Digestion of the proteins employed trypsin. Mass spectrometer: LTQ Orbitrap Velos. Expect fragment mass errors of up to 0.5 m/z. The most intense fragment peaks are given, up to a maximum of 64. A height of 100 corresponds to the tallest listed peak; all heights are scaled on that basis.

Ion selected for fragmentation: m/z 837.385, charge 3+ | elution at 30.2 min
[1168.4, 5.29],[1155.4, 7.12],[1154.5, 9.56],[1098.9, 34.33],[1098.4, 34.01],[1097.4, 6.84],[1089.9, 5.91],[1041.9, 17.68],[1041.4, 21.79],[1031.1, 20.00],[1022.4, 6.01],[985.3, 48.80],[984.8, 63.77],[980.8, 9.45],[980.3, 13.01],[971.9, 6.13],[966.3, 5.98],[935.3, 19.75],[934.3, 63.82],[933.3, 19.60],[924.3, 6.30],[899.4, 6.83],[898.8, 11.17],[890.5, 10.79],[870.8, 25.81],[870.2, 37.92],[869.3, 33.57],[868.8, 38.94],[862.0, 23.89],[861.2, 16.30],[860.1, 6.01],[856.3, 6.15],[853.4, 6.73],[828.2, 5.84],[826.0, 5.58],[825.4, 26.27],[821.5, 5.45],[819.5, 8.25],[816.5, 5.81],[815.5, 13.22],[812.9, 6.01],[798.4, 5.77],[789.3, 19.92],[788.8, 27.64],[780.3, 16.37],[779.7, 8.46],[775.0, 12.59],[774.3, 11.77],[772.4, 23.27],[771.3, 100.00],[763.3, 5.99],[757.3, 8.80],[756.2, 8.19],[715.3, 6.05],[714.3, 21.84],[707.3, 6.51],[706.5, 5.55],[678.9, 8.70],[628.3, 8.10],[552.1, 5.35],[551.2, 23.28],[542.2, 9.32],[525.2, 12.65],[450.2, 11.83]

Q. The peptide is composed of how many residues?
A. A total of 23 residues.

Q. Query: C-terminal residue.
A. Arginine (R)

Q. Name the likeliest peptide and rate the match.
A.
#1 GSGLNLCEPNNKEGYYGYTGAFR (prob. 0.99)

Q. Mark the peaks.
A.
mz,ion
450.2,y4
525.2,b6-NH3
542.2,b6
551.2,y5
552.1,y5 iso1
628.3,b7-NH3
678.9,b13++
706.5,y12++
707.3,b14++
714.3,y6
715.3,y6 iso1
756.2,b8-H2O
757.3,b8-NH3
763.3,y13++
771.3,y7
772.4,y7 iso1
774.3,b8
788.8,b15++
853.4,b9-H2O
868.8,y15++
870.2,b16++
898.8,b17++
924.3,y16-H2O++
933.3,y16++
934.3,y8
935.3,y8 iso1
980.3,b18++
984.8,y17++
985.3,b10
1031.1,b19++
1041.4,y18++
1097.4,y9
1098.9,y19++
1154.5,y10
1155.4,y10 iso1
1168.4,b22++

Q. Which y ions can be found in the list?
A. y4, y5, y6, y7, y8, y9, y10, y12, y13, y15, y16, y17, y18 and y19.

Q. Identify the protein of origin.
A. Serotransferrin (TF, P02787), residues 519 to 541.

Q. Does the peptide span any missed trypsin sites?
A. 1 (after K12).

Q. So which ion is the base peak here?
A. The ion observed at m/z 771.3 is y7. It represents the last 7 residues (GYTGAFR), charge 1+.